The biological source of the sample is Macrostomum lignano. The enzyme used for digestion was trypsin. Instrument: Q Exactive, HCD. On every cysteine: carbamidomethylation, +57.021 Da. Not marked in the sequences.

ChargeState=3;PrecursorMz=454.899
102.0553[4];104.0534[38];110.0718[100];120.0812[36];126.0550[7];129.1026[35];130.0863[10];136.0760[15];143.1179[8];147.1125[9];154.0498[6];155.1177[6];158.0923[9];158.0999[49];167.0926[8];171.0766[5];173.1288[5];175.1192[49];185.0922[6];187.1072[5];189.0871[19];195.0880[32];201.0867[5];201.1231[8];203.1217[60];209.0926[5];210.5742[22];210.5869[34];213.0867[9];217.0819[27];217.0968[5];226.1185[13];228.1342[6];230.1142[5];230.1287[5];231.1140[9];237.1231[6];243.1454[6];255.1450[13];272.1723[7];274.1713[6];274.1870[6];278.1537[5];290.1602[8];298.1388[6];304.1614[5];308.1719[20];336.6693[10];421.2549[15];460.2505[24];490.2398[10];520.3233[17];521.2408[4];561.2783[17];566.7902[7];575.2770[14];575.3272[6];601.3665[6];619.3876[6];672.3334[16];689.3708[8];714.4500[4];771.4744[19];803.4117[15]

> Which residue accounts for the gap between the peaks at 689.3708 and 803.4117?
Spacing 114.0409 -> asparagine (N), residue mass 114.0429.

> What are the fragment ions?
E immonium at 102.0553, M immonium at 104.0534, y1-NH3 at 158.0923, y1 at 175.1192, a2 at 203.1217, b2 at 231.1140, y2 at 304.1614, y3 at 490.2398, y4 at 561.2783, y9++ at 566.7902, y5 at 689.3708, y6 at 803.4117

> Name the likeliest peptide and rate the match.
#1 MVSEINKAWER [confident, 99%]

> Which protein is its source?
Spectrin beta chain (BOX15_Mlig013263g1, A0A267FG89), residues 387 to 397; the same sequence is also encoded elsewhere (other genes: 6).

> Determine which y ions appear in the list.
y1, y2, y3, y4, y5, y6 and y9.